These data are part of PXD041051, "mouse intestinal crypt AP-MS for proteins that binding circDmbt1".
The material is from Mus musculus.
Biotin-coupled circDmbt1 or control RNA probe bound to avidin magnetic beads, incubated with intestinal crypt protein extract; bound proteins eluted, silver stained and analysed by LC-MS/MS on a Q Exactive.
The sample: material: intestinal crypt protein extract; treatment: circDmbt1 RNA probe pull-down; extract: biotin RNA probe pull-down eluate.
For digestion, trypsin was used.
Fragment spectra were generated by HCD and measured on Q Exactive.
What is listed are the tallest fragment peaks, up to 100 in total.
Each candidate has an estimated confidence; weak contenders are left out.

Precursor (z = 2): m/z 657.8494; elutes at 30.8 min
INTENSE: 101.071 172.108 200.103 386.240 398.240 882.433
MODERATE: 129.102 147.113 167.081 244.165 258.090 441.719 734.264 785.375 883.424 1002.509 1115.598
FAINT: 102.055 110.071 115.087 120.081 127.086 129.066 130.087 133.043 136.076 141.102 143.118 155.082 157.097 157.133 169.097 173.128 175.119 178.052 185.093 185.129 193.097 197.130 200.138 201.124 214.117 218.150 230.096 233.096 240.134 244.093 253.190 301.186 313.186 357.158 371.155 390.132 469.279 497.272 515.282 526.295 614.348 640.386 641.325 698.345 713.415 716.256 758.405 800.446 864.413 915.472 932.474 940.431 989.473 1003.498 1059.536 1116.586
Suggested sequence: [Carbamidomethyl]-AAISDSVVEPAAK - 0.85
Bonds covered: 11 of 12
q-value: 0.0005
Protein: Villin-1 (Vil1, Q62468)
Location: 238-250
Organism: Mus musculus
Observed mass: 1313.684 Da
Fragment ions:
  101.071 a1
  102.055 Imm-E
  129.066 b1
  129.102 y1-H2O
  130.087 y1-NH3
  141.102 PA-CO internal
  147.113 y1
  157.133 AI-CO internal
  169.097 PA internal
  172.108 a2
  185.129 AI internal
  200.103 b2
  200.138 y2-H2O
  201.124 y2-NH3
  218.150 y2
  240.134 PAA internal
  313.186 b3
  386.240 y4
  497.272 y5-H2O
  515.282 y5
  614.348 y6
  713.415 y7
  800.446 y8
  915.472 y9
  1002.509 y10
  1115.598 y11